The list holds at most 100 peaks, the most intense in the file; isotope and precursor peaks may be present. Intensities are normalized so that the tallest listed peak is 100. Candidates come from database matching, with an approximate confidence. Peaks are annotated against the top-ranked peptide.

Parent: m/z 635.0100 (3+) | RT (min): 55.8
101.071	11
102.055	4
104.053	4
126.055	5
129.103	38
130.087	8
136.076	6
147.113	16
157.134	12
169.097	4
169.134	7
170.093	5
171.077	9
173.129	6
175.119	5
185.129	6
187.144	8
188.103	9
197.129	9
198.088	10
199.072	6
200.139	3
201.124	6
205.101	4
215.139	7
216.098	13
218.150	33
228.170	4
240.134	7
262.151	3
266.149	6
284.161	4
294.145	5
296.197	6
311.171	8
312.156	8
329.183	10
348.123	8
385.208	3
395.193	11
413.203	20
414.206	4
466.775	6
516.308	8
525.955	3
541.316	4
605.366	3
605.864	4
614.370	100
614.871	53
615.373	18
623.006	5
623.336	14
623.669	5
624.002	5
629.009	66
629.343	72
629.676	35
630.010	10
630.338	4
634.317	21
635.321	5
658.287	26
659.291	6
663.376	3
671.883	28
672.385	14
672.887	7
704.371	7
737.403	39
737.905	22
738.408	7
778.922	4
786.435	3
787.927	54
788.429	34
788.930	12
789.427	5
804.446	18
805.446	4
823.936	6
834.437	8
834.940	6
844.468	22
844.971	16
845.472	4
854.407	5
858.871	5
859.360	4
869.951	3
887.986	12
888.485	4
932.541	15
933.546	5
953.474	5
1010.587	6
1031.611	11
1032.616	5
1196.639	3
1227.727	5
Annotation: 147.113 is y1, 218.150 is y2, 804.446 is y7, 932.541 is y8, 466.775 is y8^2+, 1031.611 is y9, 516.308 is y9^2+, 1227.727 is y11, 614.370 is y11^2+, 671.883 is y12^2+, 737.403 is y13^2+, 787.927 is y14^2+, 844.468 is y15^2+, 887.986 is y16^2+, 216.098 is b2, 329.183 is b3, 778.922 is b14^2+, 129.103 is y1-H2O, 130.087 is y1-NH3, 200.139 is y2-H2O, 201.124 is y2-NH3, 786.435 is y7-H2O, 605.366 is y11-H2O^2+, 663.376 is y12-NH3^2+, 198.088 is b2-H2O, 199.072 is b2-NH3, 311.171 is b3-H2O, 312.156 is b3-NH3, 413.203 is b4-NH3, 658.287 is b6-H2O, 854.407 is b8-H2O, 953.474 is b9-H2O, 834.437 is b15-H2O^2+, 869.951 is b16-H2O^2+, 101.071 is a1, 188.103 is a2, 629.009 is precursor-H2O^3+, 169.134 is int(PV-CO), 187.144 is int(LT-CO), 197.129 is int(PV), 215.139 is int(LT), 228.170 is int(VK), 296.197 is int(PVV), 348.123 is int(TMD), 102.055 is E immonium, 104.053 is M immonium, 414.206 is b4-NH3 M+1, 605.864 is y11-H2O^2+ M+1, 614.871 is y11^2+ M+1, 615.373 is y11^2+ M+2, 629.343 is precursor-H2O^3+ M+1, 629.676 is precursor-H2O^3+ M+2, 630.010 is precursor-H2O^3+ M+3, 659.291 is b6-H2O M+1, 672.385 is y12^2+ M+1, 672.887 is y12^2+ M+2, 737.905 is y13^2+ M+1, 738.408 is y13^2+ M+2, 788.429 is y14^2+ M+1, 788.930 is y14^2+ M+2, 789.427 is y14^2+ M+3, 805.446 is y7 M+1, 834.940 is b15-H2O^2+ M+1, 844.971 is y15^2+ M+1, 845.472 is y15^2+ M+2, 888.485 is y16^2+ M+1, 933.546 is y8 M+1, 1032.616 is y9 M+1
Best match: QSLTMDPVVKSKEIEAK
Estimated confidence: near certain
PTMs: none
Calculated mass: 1902.0132 Da
Error: -2.6 ppm
Intensity explained: 84%
From protein: Heat shock 70 kDa protein 4 (HSPA4, P34932)
Observed mass: 1902.008 Da

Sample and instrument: Derived from Homo sapiens. The sample: strain: K562; material: cytoplasmic fraction; extract: total protein; method: nanoLC-MS/MS Q Exactive Plus, data-dependent. Peptides were generated by digestion with trypsin. Method used for fragmentation: HCD.